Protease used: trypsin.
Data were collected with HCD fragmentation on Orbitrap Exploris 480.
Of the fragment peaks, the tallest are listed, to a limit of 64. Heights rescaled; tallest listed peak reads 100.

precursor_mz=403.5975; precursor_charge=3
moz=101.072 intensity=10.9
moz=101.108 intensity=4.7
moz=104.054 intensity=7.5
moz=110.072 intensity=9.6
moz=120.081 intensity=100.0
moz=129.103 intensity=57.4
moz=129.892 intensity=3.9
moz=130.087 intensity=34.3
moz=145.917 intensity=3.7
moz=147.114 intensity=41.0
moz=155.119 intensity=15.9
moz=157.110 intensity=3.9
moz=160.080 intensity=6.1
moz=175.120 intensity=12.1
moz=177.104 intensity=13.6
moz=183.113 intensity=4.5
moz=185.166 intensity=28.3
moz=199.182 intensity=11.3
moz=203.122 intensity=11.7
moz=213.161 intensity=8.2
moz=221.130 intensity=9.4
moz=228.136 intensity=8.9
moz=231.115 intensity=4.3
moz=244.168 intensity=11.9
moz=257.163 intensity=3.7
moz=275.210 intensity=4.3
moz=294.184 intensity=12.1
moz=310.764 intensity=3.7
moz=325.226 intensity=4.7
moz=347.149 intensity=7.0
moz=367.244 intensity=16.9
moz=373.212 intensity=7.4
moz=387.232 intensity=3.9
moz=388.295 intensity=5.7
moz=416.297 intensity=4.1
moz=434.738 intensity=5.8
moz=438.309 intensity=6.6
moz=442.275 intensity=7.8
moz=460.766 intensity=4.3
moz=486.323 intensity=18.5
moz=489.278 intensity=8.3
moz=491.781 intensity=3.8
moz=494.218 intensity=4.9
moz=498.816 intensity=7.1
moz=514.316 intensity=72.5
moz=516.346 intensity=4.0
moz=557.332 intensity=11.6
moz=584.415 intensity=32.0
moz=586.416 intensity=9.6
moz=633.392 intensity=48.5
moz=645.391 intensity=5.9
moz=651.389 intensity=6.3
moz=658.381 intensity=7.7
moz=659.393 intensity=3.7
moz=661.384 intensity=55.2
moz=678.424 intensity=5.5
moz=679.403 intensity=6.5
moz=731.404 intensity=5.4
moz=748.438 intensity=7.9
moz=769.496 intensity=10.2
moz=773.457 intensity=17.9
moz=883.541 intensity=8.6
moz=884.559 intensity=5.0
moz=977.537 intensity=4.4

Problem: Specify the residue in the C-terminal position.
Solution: Lysine, K.

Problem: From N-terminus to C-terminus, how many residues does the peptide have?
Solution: Its length is 11 residues.

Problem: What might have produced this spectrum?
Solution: VLLNGQPVKLK (prob. 98%)

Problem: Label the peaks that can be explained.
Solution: 101.072 [imm Q] | 101.108 [imm K] | 129.103 [y1-H2O] | 130.087 [y1-NH3] | 147.114 [y1] | 185.166 [a2] | 213.161 [b2] | 325.226 [int(PVK)] | 388.295 [y3] | 438.309 [int(PVKL)] | 442.275 [y8²⁺] | 498.816 [y9²⁺] | 584.415 [y5] | 769.496 [y7] | 883.541 [y8]

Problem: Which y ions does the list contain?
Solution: y1, y3, y5, y7, y8 and y9.

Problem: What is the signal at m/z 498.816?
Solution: The peak at m/z 498.816 is assigned to y9²⁺, which represents the last 9 residues (LNGQPVKLK), charge 2+.

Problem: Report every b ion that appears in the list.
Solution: b2.

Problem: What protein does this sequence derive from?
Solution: ABC transporter (DEACI_0957, A0A8S0XW73), residues 311 to 321.